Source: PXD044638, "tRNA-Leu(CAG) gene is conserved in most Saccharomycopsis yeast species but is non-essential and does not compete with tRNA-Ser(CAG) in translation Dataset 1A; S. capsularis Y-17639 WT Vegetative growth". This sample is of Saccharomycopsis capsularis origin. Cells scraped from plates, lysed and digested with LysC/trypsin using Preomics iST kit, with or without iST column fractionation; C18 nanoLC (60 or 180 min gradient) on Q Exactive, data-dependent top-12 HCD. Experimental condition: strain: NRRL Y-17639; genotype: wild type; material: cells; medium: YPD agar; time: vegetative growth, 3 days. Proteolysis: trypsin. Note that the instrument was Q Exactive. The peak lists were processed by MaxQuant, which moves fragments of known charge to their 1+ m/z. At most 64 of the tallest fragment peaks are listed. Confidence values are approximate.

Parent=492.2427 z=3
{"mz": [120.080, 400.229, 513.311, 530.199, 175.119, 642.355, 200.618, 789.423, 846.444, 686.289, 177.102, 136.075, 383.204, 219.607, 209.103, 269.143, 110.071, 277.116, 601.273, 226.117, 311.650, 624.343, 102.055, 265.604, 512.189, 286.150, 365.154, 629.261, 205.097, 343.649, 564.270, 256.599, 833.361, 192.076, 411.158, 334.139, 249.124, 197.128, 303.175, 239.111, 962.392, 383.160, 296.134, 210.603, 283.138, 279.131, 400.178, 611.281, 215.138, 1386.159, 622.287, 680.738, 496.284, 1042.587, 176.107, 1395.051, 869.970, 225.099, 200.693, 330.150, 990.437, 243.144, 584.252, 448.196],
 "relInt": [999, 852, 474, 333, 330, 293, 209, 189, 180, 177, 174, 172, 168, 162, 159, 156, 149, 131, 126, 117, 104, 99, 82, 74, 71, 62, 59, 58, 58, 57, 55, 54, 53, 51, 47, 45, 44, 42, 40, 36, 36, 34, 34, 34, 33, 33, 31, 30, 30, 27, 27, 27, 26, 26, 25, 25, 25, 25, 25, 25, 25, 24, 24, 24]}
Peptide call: AHSSM(ox)VGFELPQR [99%]
Elemental formula: C63H99N19O20S | Explained intensity: 79% | Cleavages seen: 10 of 12 | From protein: Phosphoglycerate kinase (DASC09_031200, A0AAV5QN90) | Residues: 170-182 | Precursor neutral mass: 1473.706 Da | Order not fixed by the main ion series: A1-H2, S4-M5
Peaks accounted for: {"175.12": "y1+", "303.18": "y2+", "400.23": "y3+", "200.62": "y3++", "513.31": "y4+", "642.36": "y5+", "789.42": "y6+", "846.44": "y7+", "209.10": "b2+", "296.13": "b3+", "530.20": "b5+", "265.60": "b5++", "686.29": "b7+", "343.65": "b7++", "833.36": "b8+", "962.39": "b9+", "286.15": "y2-NH3+", "383.20": "y3-NH3+", "496.28": "y4-NH3+", "624.34": "y5-H2O+", "365.15": "b4-H2O+", "512.19": "b5-H2O+", "256.60": "b5-H2O++", "622.29": "b7-CH4SO+", "177.10": "internal GF-CO", "205.10": "internal GF", "225.10": "internal HS", "226.12": "internal PQ", "249.12": "internal FE-CO", "277.12": "internal FE", "334.14": "internal SM(ox)V", "102.06": "imm E", "110.07": "imm H", "120.08": "imm F"}